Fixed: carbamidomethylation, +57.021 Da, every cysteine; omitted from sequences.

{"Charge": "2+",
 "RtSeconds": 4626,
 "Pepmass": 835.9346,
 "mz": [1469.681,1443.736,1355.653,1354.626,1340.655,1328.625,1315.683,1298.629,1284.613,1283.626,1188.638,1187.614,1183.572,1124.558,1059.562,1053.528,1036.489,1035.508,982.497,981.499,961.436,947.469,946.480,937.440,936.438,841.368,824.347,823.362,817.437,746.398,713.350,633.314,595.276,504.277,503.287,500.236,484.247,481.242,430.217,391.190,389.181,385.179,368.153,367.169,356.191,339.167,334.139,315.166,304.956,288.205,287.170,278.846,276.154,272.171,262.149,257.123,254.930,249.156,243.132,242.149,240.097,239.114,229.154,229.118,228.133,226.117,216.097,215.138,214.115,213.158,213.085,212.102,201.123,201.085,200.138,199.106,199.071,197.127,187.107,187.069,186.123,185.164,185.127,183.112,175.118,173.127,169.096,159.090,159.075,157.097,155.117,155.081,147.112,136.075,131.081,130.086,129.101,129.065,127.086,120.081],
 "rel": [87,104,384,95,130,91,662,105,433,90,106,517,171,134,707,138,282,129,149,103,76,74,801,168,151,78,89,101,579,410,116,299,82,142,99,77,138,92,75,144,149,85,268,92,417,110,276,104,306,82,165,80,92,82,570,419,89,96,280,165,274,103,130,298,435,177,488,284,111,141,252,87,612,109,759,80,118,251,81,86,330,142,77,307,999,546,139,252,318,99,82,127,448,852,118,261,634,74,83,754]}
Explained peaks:
y1+ +R 175.12
y2+ +S 262.15
y3+ +E 391.19
y4+ +L 504.28
y5+ +E 633.31
y6+ +L 746.40
y7+ +A 817.44
y8+ +E 946.48
y9+ +L 1059.56
y10+ +Q 1187.61
y11+ +Q 1315.68
y12+ +Q 1443.74
b2+ +NL 228.13
b3+ +Q 356.19
b4+ +Q 484.25
b3-NH3+ 339.17
b5-NH3+ 595.28
a2+ 200.14
int. QQQ 385.18
Call: NLQQQLEALELESR
Assignment confidence: firm, 99%
Mods: none; Molecular formula: C70H119N21O26; Mass error: -5.3 ppm; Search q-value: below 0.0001; Protein match: Coiled-coil domain-containing protein 141 (Ccdc141, E9Q8Q6); Position in protein: 867-880; Protein's organism: Mus musculus; Order not fixed by the main ion series: N1-L2

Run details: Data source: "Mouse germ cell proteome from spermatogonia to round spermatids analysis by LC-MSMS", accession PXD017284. organism=Mus musculus. Sample details: material: male germ cells; fraction: fraction 1. The protein sample was treated with trypsin for digestion. The mass spectrometer used was Q Exactive HF, with HCD as the fragmentation method.